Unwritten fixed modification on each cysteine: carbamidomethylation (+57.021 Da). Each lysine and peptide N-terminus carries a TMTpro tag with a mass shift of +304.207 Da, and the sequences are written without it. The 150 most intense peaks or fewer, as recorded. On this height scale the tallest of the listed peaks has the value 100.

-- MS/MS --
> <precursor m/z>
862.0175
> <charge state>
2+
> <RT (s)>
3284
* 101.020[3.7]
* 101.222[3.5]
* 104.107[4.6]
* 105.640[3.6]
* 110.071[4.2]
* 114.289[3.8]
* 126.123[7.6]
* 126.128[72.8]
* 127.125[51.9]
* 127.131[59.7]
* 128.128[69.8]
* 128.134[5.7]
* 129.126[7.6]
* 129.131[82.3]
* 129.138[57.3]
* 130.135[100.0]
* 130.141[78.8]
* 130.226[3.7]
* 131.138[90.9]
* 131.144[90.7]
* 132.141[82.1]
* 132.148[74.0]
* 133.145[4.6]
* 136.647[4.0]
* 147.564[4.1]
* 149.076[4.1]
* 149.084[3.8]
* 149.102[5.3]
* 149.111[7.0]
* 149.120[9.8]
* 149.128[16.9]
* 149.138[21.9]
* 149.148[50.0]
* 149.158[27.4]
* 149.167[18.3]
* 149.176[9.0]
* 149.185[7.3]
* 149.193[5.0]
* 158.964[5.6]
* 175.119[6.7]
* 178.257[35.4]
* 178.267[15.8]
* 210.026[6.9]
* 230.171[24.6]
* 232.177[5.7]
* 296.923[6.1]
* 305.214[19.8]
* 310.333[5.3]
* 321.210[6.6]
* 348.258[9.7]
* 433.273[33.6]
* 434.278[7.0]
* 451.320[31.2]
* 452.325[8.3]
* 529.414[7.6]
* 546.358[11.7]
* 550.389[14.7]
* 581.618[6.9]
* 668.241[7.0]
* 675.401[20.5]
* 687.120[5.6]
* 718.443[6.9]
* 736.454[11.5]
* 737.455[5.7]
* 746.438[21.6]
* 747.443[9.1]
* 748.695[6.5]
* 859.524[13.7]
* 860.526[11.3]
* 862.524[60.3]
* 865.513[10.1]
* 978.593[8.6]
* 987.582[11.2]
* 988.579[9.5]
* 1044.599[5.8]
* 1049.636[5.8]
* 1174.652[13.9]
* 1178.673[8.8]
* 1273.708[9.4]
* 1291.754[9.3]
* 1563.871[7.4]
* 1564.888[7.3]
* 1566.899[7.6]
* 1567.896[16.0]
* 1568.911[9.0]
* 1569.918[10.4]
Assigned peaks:
451.320  y1
550.389  y2
736.454  y4
433.273  b1
546.358  b2
675.401  b3
746.438  b4
859.524  b5
987.582  b6
1044.599  b7
718.443  y4-H2O
305.214  cleaved tag
126.123  reporter
126.128  reporter
127.125  reporter
127.131  reporter
128.128  reporter
128.134  reporter
129.126  reporter
129.131  reporter
129.138  reporter
130.135  reporter
130.141  reporter
131.138  reporter
131.144  reporter
132.141  reporter
132.148  reporter
133.145  reporter
434.278  b1 13C
452.325  y1 13C
737.455  y4 13C
747.443  b4 13C
860.526  b5 13C
988.579  b6 13C
Interpretation: QIEALQGEVK
Match confidence: 0.99
Mods: only the fixed ones; Chemical formula: C64[13C]14H133N15[15N]4O23; Calculated mass: 1722.0173 Da; Mass error: +1.8 ppm; Intensity explained: 68%; Bonds covered: 9 of 9; Protein match: Early endosome antigen 1 (Eea1, Q8BL66); Position in protein: 974-983; Organism: Mus musculus

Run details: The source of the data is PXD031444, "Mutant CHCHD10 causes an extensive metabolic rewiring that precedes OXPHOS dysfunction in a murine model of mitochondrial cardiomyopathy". The sample under study is from Mus musculus. The sample: material: heart. Proteolysis: trypsin. The spectra come from Orbitrap Fusion Lumos, and fragmentation was by HCD.